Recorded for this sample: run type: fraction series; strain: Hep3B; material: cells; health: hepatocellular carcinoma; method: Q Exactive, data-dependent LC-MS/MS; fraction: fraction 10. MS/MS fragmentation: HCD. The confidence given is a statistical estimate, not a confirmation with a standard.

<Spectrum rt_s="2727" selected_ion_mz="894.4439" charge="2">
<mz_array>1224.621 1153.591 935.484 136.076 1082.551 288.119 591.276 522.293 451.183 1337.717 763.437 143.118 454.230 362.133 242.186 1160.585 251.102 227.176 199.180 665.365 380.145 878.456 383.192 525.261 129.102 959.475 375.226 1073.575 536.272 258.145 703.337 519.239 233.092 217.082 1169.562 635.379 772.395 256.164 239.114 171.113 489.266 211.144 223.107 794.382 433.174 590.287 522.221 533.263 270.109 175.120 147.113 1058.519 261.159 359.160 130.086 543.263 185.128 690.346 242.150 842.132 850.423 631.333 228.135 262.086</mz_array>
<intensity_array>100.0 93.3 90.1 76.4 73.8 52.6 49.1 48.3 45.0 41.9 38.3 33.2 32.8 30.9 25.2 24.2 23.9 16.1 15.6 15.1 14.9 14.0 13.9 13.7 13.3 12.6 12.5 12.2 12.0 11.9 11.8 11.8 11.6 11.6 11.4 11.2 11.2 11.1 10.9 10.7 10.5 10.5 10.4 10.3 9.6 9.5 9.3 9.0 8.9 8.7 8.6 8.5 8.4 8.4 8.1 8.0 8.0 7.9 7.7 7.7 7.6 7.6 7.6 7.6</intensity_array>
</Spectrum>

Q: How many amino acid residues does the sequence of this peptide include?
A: Its length is 17 residues.

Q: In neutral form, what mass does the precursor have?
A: First m/z − 1.00728, then × 2: 1786.873 Da.

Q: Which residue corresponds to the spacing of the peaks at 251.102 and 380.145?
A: Delta = 129.043; match: glutamate (E) (residue mass 129.043).

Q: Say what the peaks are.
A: y1 +K 147.113; y3 +VE 375.226; y4 +F 522.293; y5 +L 635.379; y7 +GA 763.437; y8 +N[+0.9840] 878.456; y9 +G 935.484; y10 +F 1082.551; y11 +A 1153.591; y12 +A 1224.621; y13 +L 1337.717; b2 +YS 251.102; b3 +E 380.145; b4 +A 451.183; y1-H2O 129.102; y1-NH3 130.086; y2-H2O 258.145; y10-NH3 2+ 533.263; b2-H2O 233.092; b3-H2O 362.133; b4-H2O 433.174; a2 223.107; int AL 185.128; int SE 217.082; int GAL 242.150; int ALA 256.164; int LF 261.159; int SEA-H2O 270.109; int SEA 288.119; imm(Y) 136.076

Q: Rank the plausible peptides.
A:
#1 YSEALAAFGN[+0.9840]GALFVEK (99%)

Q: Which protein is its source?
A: Pyruvate carboxylase, mitochondrial (PC, P11498), residues 221 to 237.

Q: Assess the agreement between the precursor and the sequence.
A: Error -2.5 ppm vs. calculated m/z 894.4462.

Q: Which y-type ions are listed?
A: y1, y3, y4, y5, y7, y8, y9, y10, y11, y12 and y13.

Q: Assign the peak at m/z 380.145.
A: Peak at m/z 380.145, assigned b3: the first 3 residues (YSE), charge 1+.